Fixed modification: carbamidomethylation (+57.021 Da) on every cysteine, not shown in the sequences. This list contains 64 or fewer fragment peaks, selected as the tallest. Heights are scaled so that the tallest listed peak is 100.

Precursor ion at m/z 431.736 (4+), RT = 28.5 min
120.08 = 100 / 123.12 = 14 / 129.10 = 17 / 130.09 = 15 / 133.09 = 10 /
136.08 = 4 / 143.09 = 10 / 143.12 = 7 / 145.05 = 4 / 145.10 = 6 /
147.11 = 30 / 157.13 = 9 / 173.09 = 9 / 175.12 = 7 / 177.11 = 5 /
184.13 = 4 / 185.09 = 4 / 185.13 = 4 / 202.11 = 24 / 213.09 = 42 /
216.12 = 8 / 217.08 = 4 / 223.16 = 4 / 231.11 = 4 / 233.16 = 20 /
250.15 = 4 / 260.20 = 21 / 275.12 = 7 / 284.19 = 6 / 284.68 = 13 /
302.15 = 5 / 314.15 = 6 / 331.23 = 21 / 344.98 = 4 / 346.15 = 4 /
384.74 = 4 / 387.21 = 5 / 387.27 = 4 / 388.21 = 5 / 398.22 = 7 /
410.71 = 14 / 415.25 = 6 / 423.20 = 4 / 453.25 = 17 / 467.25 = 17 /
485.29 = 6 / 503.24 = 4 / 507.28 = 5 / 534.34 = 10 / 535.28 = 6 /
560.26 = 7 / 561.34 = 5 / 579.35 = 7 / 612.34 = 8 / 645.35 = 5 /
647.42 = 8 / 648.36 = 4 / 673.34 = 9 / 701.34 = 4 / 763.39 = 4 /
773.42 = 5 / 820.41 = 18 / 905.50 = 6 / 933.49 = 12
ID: FIHHIDGLPDFTALK
Certainty: 0.99
Chemical formula: C82H122N20O21
Explained intensity: 65%
Bond coverage: 10 of 14
Measured neutral mass: 1722.915 Da
Peak labels:
  120.08 F immonium
  213.09 int(PD)
  147.11 y1
  260.20 y2
  331.23 y3
  233.16 a2
  820.41 b7
  467.25 b8^2
  129.10 y1-18
  130.09 y1-17
  410.71 b7^2
  933.49 b8
  157.13 int(AL-28)
  173.09 int(TA)
  275.12 int(HH)
  579.35 y5
  398.22 b3
  905.50 a8
  145.10 int(TA-28)
  415.25 y4-17
  535.28 b4
  507.28 a4
  773.42 y7-18
  387.21 y7-18^2
  561.34 y5-18
  388.21 int(IHH)
  423.20 int(HIDG)
  185.09 int(PD-28)
  648.36 b5
  763.39 b6
  503.24 int(HHID)
  185.13 int(AL)

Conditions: The proteins underwent trypsin digestion. Fragment spectra were generated by HCD and measured on Q Exactive.